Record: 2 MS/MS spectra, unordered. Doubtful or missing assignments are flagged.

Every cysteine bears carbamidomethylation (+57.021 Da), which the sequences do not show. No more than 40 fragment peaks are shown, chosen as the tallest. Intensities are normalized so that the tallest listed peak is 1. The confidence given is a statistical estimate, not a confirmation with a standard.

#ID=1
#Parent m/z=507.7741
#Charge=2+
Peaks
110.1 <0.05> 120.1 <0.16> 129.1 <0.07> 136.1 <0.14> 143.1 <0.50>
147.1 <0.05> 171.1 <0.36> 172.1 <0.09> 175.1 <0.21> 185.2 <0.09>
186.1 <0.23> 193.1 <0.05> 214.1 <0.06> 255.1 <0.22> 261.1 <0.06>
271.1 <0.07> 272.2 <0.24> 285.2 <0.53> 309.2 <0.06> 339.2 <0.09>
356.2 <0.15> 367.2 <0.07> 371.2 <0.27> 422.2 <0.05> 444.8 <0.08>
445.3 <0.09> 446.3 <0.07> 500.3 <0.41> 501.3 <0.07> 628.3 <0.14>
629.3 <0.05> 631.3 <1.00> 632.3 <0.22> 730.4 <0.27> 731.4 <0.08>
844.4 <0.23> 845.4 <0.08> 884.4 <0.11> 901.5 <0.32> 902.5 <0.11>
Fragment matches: no ion series assigned
Interpretation: no confident match

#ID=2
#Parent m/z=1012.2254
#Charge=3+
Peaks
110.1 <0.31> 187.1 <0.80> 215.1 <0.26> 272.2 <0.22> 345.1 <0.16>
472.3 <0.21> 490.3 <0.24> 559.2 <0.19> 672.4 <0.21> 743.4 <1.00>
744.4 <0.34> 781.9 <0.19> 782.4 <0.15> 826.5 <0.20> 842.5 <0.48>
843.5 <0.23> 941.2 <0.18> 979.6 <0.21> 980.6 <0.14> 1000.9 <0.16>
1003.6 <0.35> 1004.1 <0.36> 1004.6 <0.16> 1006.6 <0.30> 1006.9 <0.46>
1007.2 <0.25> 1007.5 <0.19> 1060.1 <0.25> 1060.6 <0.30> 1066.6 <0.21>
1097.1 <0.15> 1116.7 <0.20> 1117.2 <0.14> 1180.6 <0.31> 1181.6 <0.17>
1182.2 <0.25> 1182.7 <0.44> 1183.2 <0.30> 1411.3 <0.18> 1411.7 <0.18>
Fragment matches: no ion series assigned
Interpretation: none found

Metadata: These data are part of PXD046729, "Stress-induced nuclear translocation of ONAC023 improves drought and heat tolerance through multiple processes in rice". The sample material stems from Oryza sativa. The data come from LTQ Orbitrap Velos. The fragment scans are low resolution (about ±0.5 m/z).